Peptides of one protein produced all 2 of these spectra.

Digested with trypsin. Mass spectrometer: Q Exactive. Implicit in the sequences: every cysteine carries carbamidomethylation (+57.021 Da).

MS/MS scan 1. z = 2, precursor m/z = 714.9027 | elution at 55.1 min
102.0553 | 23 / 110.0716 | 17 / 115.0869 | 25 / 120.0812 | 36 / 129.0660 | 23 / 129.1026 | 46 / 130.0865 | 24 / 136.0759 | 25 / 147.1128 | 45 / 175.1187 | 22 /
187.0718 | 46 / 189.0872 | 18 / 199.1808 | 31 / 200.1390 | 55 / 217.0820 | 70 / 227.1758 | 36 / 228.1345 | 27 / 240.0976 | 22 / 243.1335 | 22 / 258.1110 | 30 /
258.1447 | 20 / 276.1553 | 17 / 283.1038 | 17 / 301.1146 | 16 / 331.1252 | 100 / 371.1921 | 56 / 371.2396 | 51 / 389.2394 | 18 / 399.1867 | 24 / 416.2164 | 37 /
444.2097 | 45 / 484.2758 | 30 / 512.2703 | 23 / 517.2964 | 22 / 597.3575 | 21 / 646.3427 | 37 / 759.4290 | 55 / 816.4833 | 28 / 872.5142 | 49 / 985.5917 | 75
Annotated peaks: 147.1128 (y1 +K), 276.1553 (y2 +E), 389.2394 (y3 +I), 517.2964 (y4 +Q), 646.3427 (y5 +E), 759.4290 (y6 +I), 872.5142 (y7 +I), 985.5917 (y8 +L), 217.0820 (b2 +TD), 331.1252 (b3 +N), 444.2097 (b4 +I), 129.1026 (y1-H2O), 130.0865 (y1-NH3), 258.1447 (y2-H2O), 189.0872 (a2), 416.2164 (a4), 199.1808 (internal IL-CO), 200.1390 (internal NI-CO), 227.1758 (internal IL), 228.1345 (internal NI), 240.0976 (internal EQ-H2O), 243.1335 (internal IE), 258.1110 (internal EQ), 371.1921 (internal IEQ), 484.2758 (internal IIEQ), 102.0553 (immonium E)
Peptide call: TDNILIIEQIEK
How sure: near certain, 99%

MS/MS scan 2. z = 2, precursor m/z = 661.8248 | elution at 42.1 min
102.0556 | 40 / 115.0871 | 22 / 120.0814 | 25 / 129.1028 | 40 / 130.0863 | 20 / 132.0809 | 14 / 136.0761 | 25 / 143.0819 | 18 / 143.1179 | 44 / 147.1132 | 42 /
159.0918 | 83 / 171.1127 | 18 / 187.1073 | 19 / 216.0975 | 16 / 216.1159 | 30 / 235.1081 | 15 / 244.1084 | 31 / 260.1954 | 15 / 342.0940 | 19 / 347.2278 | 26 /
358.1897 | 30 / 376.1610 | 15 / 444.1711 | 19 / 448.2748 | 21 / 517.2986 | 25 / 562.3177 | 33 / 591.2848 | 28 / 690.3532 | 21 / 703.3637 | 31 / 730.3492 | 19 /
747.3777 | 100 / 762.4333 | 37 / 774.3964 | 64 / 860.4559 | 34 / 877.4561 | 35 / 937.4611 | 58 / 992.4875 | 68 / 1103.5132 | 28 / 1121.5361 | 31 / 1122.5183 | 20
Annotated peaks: 147.1132 (y1 +K), 517.2986 (y5), 703.3637 (y7 +AD), 774.3964 (y8 +A), 937.4611 (y9 +Y), 143.0819 (b2 +AA), 129.1028 (y1-H2O), 130.0863 (y1-NH3), 115.0871 (a2), 136.0761 (immonium Y), 159.0918 (immonium W)
Peptide call: AAGWYAADADIAK
How sure: near certain, 99%
Further peaks fit a co-eluting peptide: KNNFSVGIEDDVTNTSIK, charge 3, m/z 661.00; its peaks: 260.1954 (y2), 347.2278 (y3), 448.2748 (y4), 562.3177 (y5), 690.3532 (b6), 747.3777 (b7), 762.4333 (y7), 992.4875 (y9), 1121.5361 (y10)

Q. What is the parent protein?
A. Lipoprotein (TPE_2719, S6A5A2, Treponema pedis).

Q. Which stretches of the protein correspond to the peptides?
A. TDNILIIEQIEK (34-45), AAGWYAADADIAK (254-266).

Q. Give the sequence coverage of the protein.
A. The peptides cover 25 of the 356 residues, i.e. 7%.